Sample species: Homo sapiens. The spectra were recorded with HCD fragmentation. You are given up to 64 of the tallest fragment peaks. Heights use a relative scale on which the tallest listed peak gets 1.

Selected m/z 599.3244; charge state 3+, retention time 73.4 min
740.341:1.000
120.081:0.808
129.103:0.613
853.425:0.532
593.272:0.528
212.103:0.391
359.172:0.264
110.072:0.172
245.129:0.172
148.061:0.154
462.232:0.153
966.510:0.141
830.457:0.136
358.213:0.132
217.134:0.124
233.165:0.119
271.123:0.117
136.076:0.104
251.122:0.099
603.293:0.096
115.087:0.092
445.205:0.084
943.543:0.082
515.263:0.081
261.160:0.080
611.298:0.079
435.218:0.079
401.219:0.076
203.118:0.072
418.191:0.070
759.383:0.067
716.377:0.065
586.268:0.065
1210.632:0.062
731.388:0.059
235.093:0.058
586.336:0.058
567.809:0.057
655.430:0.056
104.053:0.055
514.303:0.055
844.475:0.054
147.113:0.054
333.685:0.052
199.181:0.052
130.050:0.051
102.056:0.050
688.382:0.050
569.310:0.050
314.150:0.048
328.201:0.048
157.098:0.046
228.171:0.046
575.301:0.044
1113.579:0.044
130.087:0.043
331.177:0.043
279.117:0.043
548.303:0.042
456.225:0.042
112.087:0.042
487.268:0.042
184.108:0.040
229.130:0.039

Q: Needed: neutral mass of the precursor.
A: By the relation M = (m/z − 1.00728) × 3, M is 1794.951 Da.

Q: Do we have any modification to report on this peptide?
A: Negative.

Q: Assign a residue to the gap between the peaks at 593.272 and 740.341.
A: A difference of 147.069 is observed; it matches phenylalanine (F), residue mass 147.068.

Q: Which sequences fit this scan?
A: VKPNFPFLLFMRASE, probability 99%

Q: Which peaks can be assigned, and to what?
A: 102.056 [imm. E], 104.053 [imm. M], 112.087 [imm. R-NH3], 120.081 [imm. F], 130.050 [y1-H2O+], 148.061 [y1+], 184.108 [int. PN-CO], 212.103 [int. PN], 217.134 [int. FP-CO], 228.171 [b2+], 233.165 [int. FL-CO], 235.093 [y2+], 245.129 [int. FP], 251.122 [int. FM-CO], 261.160 [int. FL], 279.117 [int. FM], 333.685 [b6-NH3++], 358.213 [int. PFL], 359.172 [int. PNF], 435.218 [int. FMR], 445.205 [y4-NH3+], 456.225 [int. PNFP], 462.232 [y4+], 487.268 [int. KPNF], 548.303 [int. LFMR], 569.310 [b5-NH3+], 586.336 [b5+], 593.272 [y5+], 603.293 [int. PNFPF], 716.377 [int. PNFPFL], 740.341 [y6+], 830.457 [b7+], 853.425 [y7+], 943.543 [b8+], 966.510 [y8+], 1113.579 [y9+], 1210.632 [y10+]

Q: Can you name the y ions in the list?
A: y1, y2, y4, y5, y6, y7, y8, y9 and y10.

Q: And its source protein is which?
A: G patch domain-containing protein 8 (GPATCH8, Q9UKJ3), residues 404 to 418.